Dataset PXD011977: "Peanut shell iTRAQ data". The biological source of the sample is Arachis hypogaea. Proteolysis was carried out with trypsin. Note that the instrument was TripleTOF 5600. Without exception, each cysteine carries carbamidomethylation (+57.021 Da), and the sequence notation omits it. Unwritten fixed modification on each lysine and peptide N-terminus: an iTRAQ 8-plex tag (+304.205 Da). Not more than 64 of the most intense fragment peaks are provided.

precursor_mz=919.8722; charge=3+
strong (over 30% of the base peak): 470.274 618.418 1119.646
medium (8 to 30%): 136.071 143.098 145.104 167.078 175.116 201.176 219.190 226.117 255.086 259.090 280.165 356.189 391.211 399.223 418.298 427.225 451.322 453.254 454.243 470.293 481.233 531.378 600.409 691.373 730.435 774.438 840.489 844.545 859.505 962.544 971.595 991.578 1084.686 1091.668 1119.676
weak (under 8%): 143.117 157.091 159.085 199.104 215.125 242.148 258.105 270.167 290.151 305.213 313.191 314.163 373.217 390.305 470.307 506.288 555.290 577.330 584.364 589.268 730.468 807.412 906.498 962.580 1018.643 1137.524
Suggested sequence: LLSPEFQPSIEQLIQFLPPTR [highly likely, 90%]
Modified residues: only the fixed ones; Molecular formula: C122[13C]7H205N30[15N]O35; Matched intensity: 39%; Bonds covered: 9 of 20; Residues whose order the peaks leave open: P4-F6, P8-Q15, F16-L17, P19-T20
Interpreted peaks: 175.116 y1; 373.217 y3; 470.274 y4; 730.435 y6; 418.298 b1; 531.378 b2; 618.418 b3; 991.578 b6; 1119.646 b7; 356.189 y3-NH3; 453.254 y4-NH3; 840.489 y7-H2O; 600.409 b3-H2O; 390.305 a1; 305.213 intact tag